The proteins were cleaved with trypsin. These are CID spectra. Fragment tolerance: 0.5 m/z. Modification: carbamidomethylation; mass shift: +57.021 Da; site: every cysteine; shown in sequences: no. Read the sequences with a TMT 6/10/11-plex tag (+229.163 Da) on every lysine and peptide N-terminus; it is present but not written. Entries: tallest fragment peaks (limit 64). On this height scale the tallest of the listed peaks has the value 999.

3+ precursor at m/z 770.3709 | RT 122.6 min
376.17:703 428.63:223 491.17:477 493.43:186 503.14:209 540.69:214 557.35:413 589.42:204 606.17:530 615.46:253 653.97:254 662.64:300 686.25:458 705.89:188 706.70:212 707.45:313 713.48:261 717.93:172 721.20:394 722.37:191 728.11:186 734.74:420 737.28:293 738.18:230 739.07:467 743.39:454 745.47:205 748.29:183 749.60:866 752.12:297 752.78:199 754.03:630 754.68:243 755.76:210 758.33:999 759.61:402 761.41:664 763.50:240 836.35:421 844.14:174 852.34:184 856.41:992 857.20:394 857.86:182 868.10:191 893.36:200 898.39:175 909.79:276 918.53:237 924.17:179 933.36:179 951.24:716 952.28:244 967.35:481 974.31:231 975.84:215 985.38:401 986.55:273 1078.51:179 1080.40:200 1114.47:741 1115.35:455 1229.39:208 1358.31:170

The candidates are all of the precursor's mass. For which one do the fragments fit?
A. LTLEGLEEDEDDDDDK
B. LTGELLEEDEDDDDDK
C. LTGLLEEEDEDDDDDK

Result: A, LTLEGLEEDEDDDDDK. Series b and y, matched ions: 18 for A, 16 for B and 15 for C.

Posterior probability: 99%
Assigned peaks: 376.17 y1 +K | 491.17 y2 +D | 606.17 y3 +D | 721.20 y4 +D | 836.35 y5 +D | 951.24 y6 +D | 1080.40 y7 +E | 540.69 y7++ | 662.64 y9++ +ED | 557.35 b3 +LTL | 686.25 b4 +E | 743.39 b5 +G | 856.41 b6 +L | 985.38 b7 +E | 1114.47 b8 +E | 1229.39 b9 +D | 615.46 b9++ | 737.28 b11++ +ED | 852.34 b13++ +DD | 909.79 b14++ +D | 967.35 b15++ +D | 933.36 y14++ or y6-H2O | 722.37 y4 13C | 952.28 y6 13C | 986.55 b7 13C | 1115.35 b8 13C